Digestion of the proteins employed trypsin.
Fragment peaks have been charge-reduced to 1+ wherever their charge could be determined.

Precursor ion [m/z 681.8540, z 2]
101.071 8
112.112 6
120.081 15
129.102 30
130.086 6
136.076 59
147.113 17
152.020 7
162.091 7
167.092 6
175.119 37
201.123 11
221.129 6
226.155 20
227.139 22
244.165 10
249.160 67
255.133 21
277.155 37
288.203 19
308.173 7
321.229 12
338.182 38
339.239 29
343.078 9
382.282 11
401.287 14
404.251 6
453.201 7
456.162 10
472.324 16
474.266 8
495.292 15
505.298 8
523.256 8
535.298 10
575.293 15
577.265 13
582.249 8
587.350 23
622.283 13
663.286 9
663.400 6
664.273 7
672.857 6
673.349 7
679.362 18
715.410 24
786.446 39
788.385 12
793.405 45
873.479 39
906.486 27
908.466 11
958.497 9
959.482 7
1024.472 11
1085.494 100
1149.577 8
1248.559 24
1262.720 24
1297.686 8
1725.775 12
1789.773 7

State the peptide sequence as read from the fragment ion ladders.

The 2+ precursor at m/z 681.8540 corresponds to a neutral mass of 1361.693 Da.

Series: y; read from: C-terminus; start: water plus a proton (19.018):
y1 175.119: +156.101 = R
y2 288.203: +113.084 = L/I
y3 401.287: +113.084 = L/I
y4 472.324: +71.037 = A
y5 587.350: +115.026 = D
y6 715.410: +128.060 = Q
y7 786.446: +71.036 = A
y8 873.479: +87.033 = S
y9 1024.472: +150.993 = C(+47.98)
Beyond the last y ion, up to the whole peptide (MH+): 338.23 = an unread stretch

b series | from N-terminus | start H+ (1.007):
b2 226.155: +225.148 = a gap that fits K + P (order open)
b3 339.239: +113.084 = L/I
b? 577.265: +238.026 = an unread stretch

From these steps alone: [225.148]LC[+47.9847]SAQDALLR. Leu and Ile weigh the same, so both are written L.

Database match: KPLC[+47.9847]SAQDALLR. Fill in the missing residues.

- KP: calculated 225.148, observed 225.148
Total: 1361.697 Da calculated, 1361.693 Da from the precursor.

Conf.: 90%
Fragment assignments: immonium Q 101.071; y1 175.119; b2 226.155; y2 288.203; b3-H2O 321.229; b3 339.239; y3 401.287; y4 472.324; b5 577.265; y5 587.350; precursor-H2O²⁺ 672.857; precursor-NH3²⁺ 673.349; y6 715.410; y7 786.446; y8 873.479; y9 1024.472